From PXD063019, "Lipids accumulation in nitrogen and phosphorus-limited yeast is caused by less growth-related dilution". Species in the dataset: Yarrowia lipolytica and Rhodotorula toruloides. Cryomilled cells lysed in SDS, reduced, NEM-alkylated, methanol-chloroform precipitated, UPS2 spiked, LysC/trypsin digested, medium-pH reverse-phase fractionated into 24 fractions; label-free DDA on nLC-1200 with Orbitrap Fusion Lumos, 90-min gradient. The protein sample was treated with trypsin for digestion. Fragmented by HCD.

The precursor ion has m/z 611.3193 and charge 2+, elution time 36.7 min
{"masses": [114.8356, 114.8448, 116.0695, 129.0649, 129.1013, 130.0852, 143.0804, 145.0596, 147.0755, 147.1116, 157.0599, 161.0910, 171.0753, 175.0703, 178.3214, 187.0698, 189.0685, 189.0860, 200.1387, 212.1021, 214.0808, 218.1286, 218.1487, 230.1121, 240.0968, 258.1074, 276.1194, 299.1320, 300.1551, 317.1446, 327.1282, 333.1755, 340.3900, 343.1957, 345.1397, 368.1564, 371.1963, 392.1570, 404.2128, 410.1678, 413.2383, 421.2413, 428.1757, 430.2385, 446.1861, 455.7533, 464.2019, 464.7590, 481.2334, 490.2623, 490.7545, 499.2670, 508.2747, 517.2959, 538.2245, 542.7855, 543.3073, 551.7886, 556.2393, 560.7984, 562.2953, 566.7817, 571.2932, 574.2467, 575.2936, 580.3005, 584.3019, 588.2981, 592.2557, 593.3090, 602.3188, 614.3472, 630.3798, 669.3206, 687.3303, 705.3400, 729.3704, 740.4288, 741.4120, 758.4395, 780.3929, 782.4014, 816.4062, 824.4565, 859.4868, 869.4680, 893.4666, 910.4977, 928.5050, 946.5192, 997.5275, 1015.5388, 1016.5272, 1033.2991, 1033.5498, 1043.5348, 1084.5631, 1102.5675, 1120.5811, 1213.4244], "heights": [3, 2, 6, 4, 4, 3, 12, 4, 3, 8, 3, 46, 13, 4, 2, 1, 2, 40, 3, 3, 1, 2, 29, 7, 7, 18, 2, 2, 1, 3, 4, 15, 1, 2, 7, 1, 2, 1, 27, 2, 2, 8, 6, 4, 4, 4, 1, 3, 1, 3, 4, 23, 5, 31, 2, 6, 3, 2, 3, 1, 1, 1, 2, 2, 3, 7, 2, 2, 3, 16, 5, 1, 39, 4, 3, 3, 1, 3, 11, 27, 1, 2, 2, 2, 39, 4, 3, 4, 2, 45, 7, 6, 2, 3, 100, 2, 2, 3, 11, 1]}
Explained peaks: 129.1013: y1-H2O, 130.0852: y1-NH3, 147.0755: int(SS-CO), 147.1116: y1, 157.0599: int(SS-H2O), 161.0910: a2, 171.0753: b2-H2O, 175.0703: int(SS), 187.0698: int(AD), 189.0860: b2, 200.1387: y2-H2O, 212.1021: int(TQ-H2O), 218.1487: y2, 230.1121: int(TQ), 258.1074: b3-H2O, 276.1194: b3, 299.1320: int(STQ-H2O), 300.1551: int(LAD), 317.1446: int(STQ), 333.1755: y3, 343.1957: int(TQL), 345.1397: b4-H2O, 404.2128: y4, 413.2383: int(LLAD), 421.2413: y8-H2O++, 446.1861: b5-H2O, 464.2019: b5, 464.7590: y9-H2O++, 508.2747: y10-H2O++, 517.2959: y5, 551.7886: y11-H2O++, 560.7984: y11++, 574.2467: b6-H2O, 592.2557: b6, 602.3188: p-H2O++, 630.3798: y6, 687.3303: b7-H2O, 705.3400: b7, 740.4288: y7-H2O, 741.4120: y7-NH3, 758.4395: y7, 859.4868: y8, 928.5050: y9-H2O, 946.5192: y9, 1015.5388: y10-H2O, 1016.5272: y10-NH3, 1033.5498: y10, 1102.5675: y11-H2O, 1120.5811: y11
Sequences that fit:
1. TSSSTQLLADAK [0.99]
Modifications: none
Formula: C50H88N14O21
Calculated monoisotopic mass: 1220.6248 Da
Backbone bonds with an ion: 11 of 11
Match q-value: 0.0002
From protein: ZZ-type domain-containing protein (FGENESH: predicted gene_8.162, A0A0K3CMQ8)
Protein's organism: Rhodotorula toruloides